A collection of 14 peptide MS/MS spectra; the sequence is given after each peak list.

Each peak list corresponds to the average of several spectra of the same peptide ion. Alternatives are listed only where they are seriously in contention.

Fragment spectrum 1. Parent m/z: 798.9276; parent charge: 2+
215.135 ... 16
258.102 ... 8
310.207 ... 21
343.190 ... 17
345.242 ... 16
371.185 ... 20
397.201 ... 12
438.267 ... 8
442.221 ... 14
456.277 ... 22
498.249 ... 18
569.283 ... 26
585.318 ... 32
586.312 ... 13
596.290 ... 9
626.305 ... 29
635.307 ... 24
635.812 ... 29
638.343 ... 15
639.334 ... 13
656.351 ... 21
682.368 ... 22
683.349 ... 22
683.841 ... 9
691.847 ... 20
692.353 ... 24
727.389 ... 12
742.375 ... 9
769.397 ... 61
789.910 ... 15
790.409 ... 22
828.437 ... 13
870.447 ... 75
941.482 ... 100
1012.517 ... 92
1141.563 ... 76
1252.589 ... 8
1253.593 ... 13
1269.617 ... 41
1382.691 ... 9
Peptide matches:
- LTIQEAATSLATSYK - 99%
Modified residues: none; Chemical formula: C70H117N17O25; Residues whose order the peaks leave open: S13-K15
Fragment annotation: 215.135 = b2, 258.102 = internal QE, 310.207 = b3-H2O, 343.190 = internal TIQ, 371.185 = internal IQE, 397.201 = y3, 438.267 = b4-H2O, 442.221 = internal IQEA, 456.277 = b4, 498.249 = y4, 569.283 = y5, 585.318 = b5, 586.312 = b5 iso1, 626.305 = y12-H2O 2+, 635.307 = y12 2+, 635.812 = y12 2+ iso1, 638.343 = b6-H2O, 639.334 = b6-NH3, 656.351 = b6, 682.368 = y6, 683.349 = y13-NH3 2+, 683.841 = y13-NH3 2+ iso1, 691.847 = y13 2+, 692.353 = y13 2+ iso1, 727.389 = b7, 742.375 = y14 2+, 769.397 = y7, 789.910 = prec-H2O 2+, 790.409 = prec-NH3 2+, 828.437 = b8, 870.447 = y8, 941.482 = y9, 1012.517 = y10, 1141.563 = y11, 1252.589 = y12-NH3, 1253.593 = y12-NH3 iso1, 1269.617 = y12, 1382.691 = y13

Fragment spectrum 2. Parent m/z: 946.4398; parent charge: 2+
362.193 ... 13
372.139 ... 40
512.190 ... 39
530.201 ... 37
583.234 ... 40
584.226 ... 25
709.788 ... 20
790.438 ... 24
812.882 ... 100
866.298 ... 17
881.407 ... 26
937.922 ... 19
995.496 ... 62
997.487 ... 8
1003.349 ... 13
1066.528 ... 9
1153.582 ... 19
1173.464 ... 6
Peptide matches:
- MHGC[+57.0215]GHDAHVAMLLGSAK - 90%
Modified residues: carbamidomethylation on C4; Chemical formula: C78H126N26O23S3; Residues whose order the peaks leave open: M1-A8, M12-L14, G15-K18
Fragment annotation: 362.193 = y4, 790.438 = y8, 866.298 = b8, 937.922 = prec-NH3 2+, 1003.349 = b9, 1173.464 = b11

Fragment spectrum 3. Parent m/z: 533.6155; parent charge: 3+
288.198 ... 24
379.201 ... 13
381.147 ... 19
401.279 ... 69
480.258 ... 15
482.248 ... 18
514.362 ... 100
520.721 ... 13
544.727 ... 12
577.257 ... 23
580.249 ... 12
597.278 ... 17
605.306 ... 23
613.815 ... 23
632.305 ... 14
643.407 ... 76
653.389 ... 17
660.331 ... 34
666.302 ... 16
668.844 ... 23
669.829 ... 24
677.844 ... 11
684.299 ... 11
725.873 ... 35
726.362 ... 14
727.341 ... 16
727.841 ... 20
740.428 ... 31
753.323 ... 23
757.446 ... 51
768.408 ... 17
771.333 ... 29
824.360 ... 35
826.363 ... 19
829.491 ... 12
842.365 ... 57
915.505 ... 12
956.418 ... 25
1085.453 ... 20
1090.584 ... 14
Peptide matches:
- MLQHSSSANELLLR - 99%
Modified residues: none; Chemical formula: C67H115N21O22S; Residues whose order the peaks leave open: M1-L2, H4-S5, L13-R14
Fragment annotation: 288.198 = y2, 379.201 = internal LQH, 401.279 = y3, 514.362 = y4, 580.249 = b5-NH3, 597.278 = b5, 605.306 = y11-NH3 2+, 613.815 = y11 2+, 643.407 = y5, 666.302 = b6-H2O, 668.844 = y12-H2O 2+, 677.844 = y12 2+, 684.299 = b6, 725.873 = y13-NH3 2+, 726.362 = y13-NH3 2+ iso1, 740.428 = y6-NH3, 753.323 = b7-H2O, 757.446 = y6, 771.333 = b7, 824.360 = b8-H2O, 842.365 = b8, 915.505 = y8, 956.418 = b9, 1085.453 = b10

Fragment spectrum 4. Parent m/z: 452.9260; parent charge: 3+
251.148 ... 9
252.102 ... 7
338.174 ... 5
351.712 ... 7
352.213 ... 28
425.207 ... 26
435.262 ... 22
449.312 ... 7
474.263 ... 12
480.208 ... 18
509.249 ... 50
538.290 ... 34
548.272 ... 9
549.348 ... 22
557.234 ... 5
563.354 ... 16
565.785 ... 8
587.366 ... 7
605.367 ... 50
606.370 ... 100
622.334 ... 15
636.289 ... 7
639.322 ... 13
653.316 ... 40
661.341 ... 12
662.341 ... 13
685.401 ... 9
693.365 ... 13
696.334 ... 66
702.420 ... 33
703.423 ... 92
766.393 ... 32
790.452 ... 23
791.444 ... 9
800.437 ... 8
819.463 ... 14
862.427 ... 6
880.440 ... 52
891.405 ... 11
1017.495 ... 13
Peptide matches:
- LLLHNLDLSYR - 99%
Modified residues: none; Chemical formula: C62H101N17O17; Residues whose order the peaks leave open: Y10-R11
Fragment annotation: 338.174 = y2, 425.207 = y3, 480.208 = internal HNLD, 509.249 = y8 2+, 538.290 = y4, 565.785 = y9 2+, 622.334 = y10 2+, 636.289 = y5-NH3, 653.316 = y5, 766.393 = y6, 819.463 = b7, 862.427 = y7-H2O, 880.440 = y7, 1017.495 = y8

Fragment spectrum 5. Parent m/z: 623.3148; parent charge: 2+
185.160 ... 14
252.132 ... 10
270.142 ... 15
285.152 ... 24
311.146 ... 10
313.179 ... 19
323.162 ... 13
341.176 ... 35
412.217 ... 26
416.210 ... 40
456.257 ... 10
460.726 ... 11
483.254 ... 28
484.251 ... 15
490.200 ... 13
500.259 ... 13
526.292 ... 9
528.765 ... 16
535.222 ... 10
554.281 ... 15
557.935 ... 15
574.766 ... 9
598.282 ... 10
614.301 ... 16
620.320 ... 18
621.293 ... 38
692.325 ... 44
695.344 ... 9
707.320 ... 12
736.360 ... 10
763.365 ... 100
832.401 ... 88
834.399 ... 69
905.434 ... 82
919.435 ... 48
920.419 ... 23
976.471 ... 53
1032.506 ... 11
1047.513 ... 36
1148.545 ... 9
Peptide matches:
- PTAAAAAAPYADR - 99%
Modified residues: none; Chemical formula: C54H84N16O18; Residues whose order the peaks leave open: P9-R13
Fragment annotation: 252.132 = b3-H2O, 270.142 = b3, 285.152 = internal AAAA, 313.179 = a4, 323.162 = b4-H2O, 341.176 = b4, 412.217 = b5, 483.254 = b6, 484.251 = b6 iso1, 526.292 = a7, 554.281 = b7, 574.766 = y12 2+, 614.301 = prec-H2O 2+, 621.293 = y5, 692.325 = y6, 763.365 = y7, 834.399 = y8, 905.434 = y9, 976.471 = y10, 1047.513 = y11, 1148.545 = y12

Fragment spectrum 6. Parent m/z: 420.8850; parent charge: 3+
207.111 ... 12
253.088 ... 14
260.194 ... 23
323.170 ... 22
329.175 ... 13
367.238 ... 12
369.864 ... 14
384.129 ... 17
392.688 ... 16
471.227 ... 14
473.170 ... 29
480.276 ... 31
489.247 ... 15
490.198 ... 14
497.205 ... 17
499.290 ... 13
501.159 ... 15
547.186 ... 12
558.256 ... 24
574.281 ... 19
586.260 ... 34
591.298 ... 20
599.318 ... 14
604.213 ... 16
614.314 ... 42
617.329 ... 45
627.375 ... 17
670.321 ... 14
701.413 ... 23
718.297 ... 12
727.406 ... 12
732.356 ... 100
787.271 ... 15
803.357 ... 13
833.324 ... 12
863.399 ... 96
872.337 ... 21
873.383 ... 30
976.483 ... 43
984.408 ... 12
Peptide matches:
- LGNLMDHYGIK - 99%
Modified residues: none; Chemical formula: C56H89N15O16S; Residues whose order the peaks leave open: G2-N3, Y8-G9, I10-K11
Fragment annotation: 260.194 = y2, 384.129 = internal MDH, 471.227 = internal HYGI, 473.170 = internal DHYG, 480.276 = y4, 547.186 = internal MDHY, 574.281 = y10 2+, 617.329 = y5, 732.356 = y6, 863.399 = y7, 976.483 = y8, 984.408 = b9-NH3

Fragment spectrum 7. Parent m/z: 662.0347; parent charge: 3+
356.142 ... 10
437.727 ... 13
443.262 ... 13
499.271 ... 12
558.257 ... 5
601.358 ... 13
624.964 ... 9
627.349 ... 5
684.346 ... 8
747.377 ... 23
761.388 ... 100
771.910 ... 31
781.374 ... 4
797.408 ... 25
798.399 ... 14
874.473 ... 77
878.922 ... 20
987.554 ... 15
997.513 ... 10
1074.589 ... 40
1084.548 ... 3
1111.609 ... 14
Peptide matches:
- LQSLPSGNLSLLC[+57.0215]DVLVR - 90%
Modified residues: carbamidomethylation on C13; Chemical formula: C86H150N24O27S; Residues whose order the peaks leave open: L1-L4, P5-N8, D14-R18
Fragment annotation: 601.358 = y5, 761.388 = y6, 771.910 = y14 2+, 797.408 = b8, 798.399 = b8 iso1, 874.473 = y7, 987.554 = y8, 997.513 = b10, 1074.589 = y9

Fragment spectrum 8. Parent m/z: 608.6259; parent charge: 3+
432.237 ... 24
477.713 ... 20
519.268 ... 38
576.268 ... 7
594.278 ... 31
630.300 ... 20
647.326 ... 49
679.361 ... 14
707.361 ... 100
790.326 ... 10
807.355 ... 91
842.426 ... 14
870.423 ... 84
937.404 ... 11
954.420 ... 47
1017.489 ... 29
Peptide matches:
- LHVEDLYFC[+57.0215]QSPSTK - 99%
Modified residues: carbamidomethylation on C9; Chemical formula: C81H122N20O26S; Residues whose order the peaks leave open: L1-D5, P12-K15
Fragment annotation: 432.237 = y4, 477.713 = y8 2+, 519.268 = y5, 576.268 = b5-H2O, 594.278 = b5, 630.300 = y6-NH3, 647.326 = y6, 679.361 = a6, 707.361 = b6, 790.326 = y7-NH3, 807.355 = y7, 842.426 = a7, 870.423 = b7, 954.420 = y8, 1017.489 = b8

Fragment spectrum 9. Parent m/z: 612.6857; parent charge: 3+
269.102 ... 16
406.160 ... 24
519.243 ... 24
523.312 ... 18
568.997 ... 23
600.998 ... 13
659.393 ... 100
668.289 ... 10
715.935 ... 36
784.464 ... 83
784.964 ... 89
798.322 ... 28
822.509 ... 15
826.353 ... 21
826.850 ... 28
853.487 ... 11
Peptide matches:
- MHHIPLERPPLNLLR - 90%
Modified residues: none; Chemical formula: C83H138N26O19S; Residues whose order the peaks leave open: P5-R8, P9-R15
Fragment annotation: 269.102 = b2, 406.160 = b3, 519.243 = b4, 523.312 = y13 3+, 568.997 = y14 3+, 659.393 = y11 2+, 715.935 = y12 2+, 784.464 = y13 2+, 784.964 = y13 2+ iso1, 822.509 = y7

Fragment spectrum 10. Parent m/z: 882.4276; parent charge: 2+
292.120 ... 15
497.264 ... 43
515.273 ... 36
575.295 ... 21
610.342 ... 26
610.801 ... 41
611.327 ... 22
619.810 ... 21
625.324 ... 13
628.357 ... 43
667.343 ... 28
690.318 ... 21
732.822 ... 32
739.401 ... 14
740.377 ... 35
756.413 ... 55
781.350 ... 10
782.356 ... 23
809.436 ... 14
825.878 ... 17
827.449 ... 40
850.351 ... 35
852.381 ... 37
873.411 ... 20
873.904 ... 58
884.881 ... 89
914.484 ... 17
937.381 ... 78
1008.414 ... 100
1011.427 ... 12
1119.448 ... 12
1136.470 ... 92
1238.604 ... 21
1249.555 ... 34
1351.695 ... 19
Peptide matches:
- LSVSQLQASC[+57.0215]DELDAK - 99%
Modified residues: carbamidomethylation on C10; Chemical formula: C72H122N20O29S; Residues whose order the peaks leave open: S4-Q5, E12-K16
Fragment annotation: 497.264 = b5-H2O, 515.273 = b5, 575.295 = y5, 610.342 = b6-H2O, 611.327 = b6-NH3, 628.357 = b6, 690.318 = y6, 732.822 = y13 2+, 756.413 = b7, 782.356 = y14 2+, 809.436 = b8-H2O, 825.878 = y15 2+, 827.449 = b8, 850.351 = y7, 873.411 = prec-H2O 2+, 873.904 = prec-NH3 2+, 914.484 = b9, 937.381 = y8, 1008.414 = y9, 1119.448 = y10-NH3, 1136.470 = y10, 1249.555 = y11

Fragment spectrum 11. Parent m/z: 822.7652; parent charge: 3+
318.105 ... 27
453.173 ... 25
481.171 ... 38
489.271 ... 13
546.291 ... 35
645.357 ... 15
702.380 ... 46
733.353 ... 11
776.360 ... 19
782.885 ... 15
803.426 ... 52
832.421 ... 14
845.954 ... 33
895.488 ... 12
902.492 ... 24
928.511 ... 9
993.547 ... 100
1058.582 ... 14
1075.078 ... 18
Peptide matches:
- N[+0.9840]AMYPVVPGHEIVGVVTGVGGGVTR - 99%
Modified residues: deamidation on N1; Chemical formula: C109H176N30O33S; Residues whose order the peaks leave open: N1-M3, P5-V6, P8-V13, G21-R25
Fragment annotation: 318.105 = b3, 453.173 = a4, 481.171 = b4, 489.271 = y5, 546.291 = y6, 645.357 = y7, 702.380 = y8, 733.353 = b14 2+, 776.360 = b7, 782.885 = b15 2+, 803.426 = y9, 832.421 = b16 2+, 845.954 = y18 2+, 895.488 = y19 2+, 902.492 = y10, 993.547 = y21 2+, 1058.582 = y12, 1075.078 = y22 2+

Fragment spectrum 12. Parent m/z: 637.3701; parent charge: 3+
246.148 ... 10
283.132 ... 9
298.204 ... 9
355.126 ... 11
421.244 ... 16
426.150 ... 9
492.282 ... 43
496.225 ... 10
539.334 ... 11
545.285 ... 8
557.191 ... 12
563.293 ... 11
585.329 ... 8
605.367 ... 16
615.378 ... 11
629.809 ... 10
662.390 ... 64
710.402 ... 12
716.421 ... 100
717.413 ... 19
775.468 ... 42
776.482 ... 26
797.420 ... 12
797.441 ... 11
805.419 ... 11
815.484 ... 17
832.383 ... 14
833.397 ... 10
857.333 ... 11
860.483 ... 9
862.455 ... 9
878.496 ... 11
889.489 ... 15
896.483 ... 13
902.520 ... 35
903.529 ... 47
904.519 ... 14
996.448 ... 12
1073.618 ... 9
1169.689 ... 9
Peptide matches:
- LVAAIASDPGLSVTDLVLR - 90%
Modified residues: none; Chemical formula: C85H148N22O27; Residues whose order the peaks leave open: L1-A6, S7-D8, P9-L11, D15-R19
Fragment annotation: 539.334 = b6, 585.329 = y11 2+, 615.378 = y5, 716.421 = y6, 717.413 = y6 iso1, 805.419 = y16-NH3 2+, 815.484 = y7, 902.520 = y8, 1169.689 = y11

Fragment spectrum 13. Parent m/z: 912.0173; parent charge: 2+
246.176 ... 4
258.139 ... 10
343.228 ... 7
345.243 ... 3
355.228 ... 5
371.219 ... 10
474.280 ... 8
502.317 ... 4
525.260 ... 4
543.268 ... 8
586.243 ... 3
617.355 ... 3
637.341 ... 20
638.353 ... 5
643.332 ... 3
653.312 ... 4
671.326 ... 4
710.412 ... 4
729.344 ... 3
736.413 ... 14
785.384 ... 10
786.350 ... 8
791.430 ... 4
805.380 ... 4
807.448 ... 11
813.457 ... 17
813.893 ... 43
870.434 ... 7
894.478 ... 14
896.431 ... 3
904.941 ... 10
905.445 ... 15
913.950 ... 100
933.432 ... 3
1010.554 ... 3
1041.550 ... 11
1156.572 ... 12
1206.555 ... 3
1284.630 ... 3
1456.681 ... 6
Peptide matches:
- LQLINQNSVPDVLEIK - 90%
Modified residues: none; Chemical formula: C81H139N21O26; Residues whose order the peaks leave open: L1-Q2, I4-Q6, N7-V9, P10-V12, L13-K16
Fragment annotation: 355.228 = b3, 371.219 = y3-H2O, 502.317 = y4, 710.412 = b6, 791.430 = y14 2+, 813.457 = y7, 1010.554 = b9

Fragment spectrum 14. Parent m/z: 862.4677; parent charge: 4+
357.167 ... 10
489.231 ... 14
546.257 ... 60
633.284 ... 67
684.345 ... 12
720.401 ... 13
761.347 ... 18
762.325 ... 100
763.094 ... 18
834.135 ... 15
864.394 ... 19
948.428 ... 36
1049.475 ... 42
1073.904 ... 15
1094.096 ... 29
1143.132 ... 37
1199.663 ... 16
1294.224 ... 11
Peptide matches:
- NIEVEVEKPLGLALGQKPGGGVVITSVESGGN[+0.9840]AAR - 90%
Modified residues: deamidation on N32; Chemical formula: C149H252N42O51; Residues whose order the peaks leave open: N1-I2, V4-V6, E7-V23, S26-V27, G31-R35
Fragment annotation: 357.167 = b3, 489.231 = y5, 546.257 = y6, 633.284 = y7, 684.345 = b6, 762.325 = y8, 948.428 = y10, 1049.475 = y11, 1073.904 = y33 3+, 1143.132 = b23 2+, 1199.663 = b24 2+

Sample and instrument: This one is from Zea mays. Precursor fragmentation: CID.